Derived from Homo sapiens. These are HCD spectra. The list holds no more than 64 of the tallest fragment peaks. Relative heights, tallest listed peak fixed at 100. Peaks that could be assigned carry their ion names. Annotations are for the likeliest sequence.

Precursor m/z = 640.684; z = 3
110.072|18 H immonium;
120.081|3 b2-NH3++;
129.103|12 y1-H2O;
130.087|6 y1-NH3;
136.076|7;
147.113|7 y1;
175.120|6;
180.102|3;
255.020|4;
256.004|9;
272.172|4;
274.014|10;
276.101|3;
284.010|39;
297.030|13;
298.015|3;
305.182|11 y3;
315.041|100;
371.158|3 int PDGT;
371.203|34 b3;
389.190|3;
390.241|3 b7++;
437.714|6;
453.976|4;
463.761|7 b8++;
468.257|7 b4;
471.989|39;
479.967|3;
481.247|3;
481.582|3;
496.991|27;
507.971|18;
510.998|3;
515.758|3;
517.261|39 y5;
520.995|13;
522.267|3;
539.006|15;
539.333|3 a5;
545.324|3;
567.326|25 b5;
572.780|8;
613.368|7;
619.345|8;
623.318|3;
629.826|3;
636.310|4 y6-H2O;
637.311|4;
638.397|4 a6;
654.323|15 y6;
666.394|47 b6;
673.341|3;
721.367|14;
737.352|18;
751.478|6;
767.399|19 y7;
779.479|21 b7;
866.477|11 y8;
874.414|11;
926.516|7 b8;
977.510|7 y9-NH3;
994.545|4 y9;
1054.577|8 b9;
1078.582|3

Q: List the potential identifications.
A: RVDPVVIM(+15.99)QVIHPDGTK [99%]

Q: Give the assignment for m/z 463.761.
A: m/z 463.761 = b8++; the first 8 residues (RVDPVVIM), charge 2+.